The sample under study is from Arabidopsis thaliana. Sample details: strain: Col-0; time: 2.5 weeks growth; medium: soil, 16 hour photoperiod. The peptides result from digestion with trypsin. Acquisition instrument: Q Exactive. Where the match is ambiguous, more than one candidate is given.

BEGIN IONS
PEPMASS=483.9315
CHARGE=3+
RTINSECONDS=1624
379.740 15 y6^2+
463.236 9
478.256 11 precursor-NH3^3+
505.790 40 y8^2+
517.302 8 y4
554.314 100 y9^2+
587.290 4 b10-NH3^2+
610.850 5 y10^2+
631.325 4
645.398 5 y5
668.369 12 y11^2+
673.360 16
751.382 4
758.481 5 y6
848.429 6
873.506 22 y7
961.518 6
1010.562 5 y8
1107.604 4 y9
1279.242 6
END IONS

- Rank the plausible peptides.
  NDIPHDLKQEIK, probability 0.99

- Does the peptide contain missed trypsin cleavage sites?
  Uncut after K8; total 1.

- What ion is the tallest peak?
  Assignment for m/z 554.314: y9^2+, i.e. the last 9 residues (PHDLKQEIK), charge 2+.